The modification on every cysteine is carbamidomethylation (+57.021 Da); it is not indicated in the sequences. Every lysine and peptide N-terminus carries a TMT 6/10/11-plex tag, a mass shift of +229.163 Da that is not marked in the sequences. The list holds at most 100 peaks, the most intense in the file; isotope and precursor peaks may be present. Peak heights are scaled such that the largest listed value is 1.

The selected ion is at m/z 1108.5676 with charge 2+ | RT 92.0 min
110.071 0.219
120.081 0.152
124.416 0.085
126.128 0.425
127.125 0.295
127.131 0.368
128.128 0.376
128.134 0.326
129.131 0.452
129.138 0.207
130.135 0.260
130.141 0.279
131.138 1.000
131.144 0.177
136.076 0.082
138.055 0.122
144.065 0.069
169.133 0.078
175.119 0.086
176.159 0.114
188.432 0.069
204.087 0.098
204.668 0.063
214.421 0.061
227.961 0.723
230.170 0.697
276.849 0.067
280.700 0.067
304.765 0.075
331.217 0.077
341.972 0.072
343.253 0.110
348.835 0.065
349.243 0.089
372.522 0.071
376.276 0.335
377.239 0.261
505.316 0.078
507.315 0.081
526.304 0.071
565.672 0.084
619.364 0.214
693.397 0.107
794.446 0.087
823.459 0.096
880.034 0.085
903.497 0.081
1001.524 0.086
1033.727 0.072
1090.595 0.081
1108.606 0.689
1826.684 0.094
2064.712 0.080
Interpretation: FLEFGPENCVTWMK (prob. 99%)
PTMs: only the fixed ones | Chemical formula: C97[13C]8H156N20[15N]2O26S2 | Monoisotopic mass: 2215.1212 Da | Intensity explained: 61% | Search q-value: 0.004 | Taxon: Drosophila melanogaster | Stretches of unproven order: L2-E3, F4-G5, P6-V10
Fragment assignments:
- y1, 376.276
- y2, 507.315
- y3, 693.397
- y4, 794.446
- b1, 377.239
- b3, 619.364
- b5, 823.459
- a1, 349.243
- immonium F, 120.081
- tag ion, 230.170
- reporter ion, 126.128
- reporter ion, 127.125
- reporter ion, 127.131
- reporter ion, 128.128
- reporter ion, 128.134
- reporter ion, 129.131
- reporter ion, 129.138
- reporter ion, 130.135
- reporter ion, 130.141
- reporter ion, 131.138
- reporter ion, 131.144

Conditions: Taxonomy: Drosophila melanogaster. The sample: material: embryos; time: 18-24 h after egg laying; extract: anti-HA immunoprecipitation; mixed conditions: BRWD3-HA IP and Oregon-R control IP, 3 replicates each. Enzyme used for proteolysis: trypsin. Acquired on Orbitrap Fusion with HCD.